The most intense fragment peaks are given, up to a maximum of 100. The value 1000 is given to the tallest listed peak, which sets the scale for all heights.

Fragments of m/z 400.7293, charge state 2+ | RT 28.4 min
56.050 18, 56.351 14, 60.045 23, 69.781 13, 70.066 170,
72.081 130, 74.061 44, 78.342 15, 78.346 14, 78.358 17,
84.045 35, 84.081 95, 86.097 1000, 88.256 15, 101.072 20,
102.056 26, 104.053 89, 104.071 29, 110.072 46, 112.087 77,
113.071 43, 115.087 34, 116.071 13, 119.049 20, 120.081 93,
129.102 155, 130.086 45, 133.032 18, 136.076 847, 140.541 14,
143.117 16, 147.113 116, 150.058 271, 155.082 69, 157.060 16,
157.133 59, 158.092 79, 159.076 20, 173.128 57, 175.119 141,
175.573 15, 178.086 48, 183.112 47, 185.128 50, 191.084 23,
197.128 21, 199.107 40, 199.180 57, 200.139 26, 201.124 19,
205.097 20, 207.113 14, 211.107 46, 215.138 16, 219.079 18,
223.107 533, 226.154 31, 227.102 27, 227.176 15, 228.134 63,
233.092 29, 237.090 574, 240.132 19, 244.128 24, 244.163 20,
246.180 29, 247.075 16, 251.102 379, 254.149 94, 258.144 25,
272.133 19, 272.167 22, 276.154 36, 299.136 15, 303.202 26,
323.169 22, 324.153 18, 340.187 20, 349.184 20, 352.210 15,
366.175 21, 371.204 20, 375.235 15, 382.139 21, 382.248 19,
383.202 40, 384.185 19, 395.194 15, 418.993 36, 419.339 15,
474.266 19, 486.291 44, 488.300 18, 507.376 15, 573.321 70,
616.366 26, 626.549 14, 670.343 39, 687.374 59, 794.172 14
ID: LNSPLEK - 0.95
Modified residues: none; Theoretical neutral mass: 799.4440 Da; Matched intensity: 30%; Bonds covered: 5 of 6; From protein: Fanconi anemia group J protein (BRIP1, Q9BX63); Position in protein: 195-201; Protein's organism: Homo sapiens
Marked peaks: 147.113 y1+; 276.154 y2+; 486.291 y4+; 573.321 y5+; 687.374 y6+; 228.134 b2+; 129.102 y1-H2O+; 130.086 y1-NH3+; 258.144 y2-H2O+; 670.343 y6-NH3+; 211.107 b2-NH3+; 395.194 b4-NH3+; 200.139 a2+; 299.136 internal-NSP; 340.187 internal-PLE; 60.045 immonium S; 70.066 immonium P; 84.045 immonium E-H2O; 84.081 immonium K-NH3; 86.097 immonium L/I; 102.056 immonium E

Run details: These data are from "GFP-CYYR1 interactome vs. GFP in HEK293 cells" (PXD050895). Species of origin: Homo sapiens. The sample: strain: HEK293; material: cell lysate; extract: GFP-Trap affinity pull-down. Digested with trypsin. Peptides were fragmented with HCD and the spectra were recorded on Q Exactive HF-X.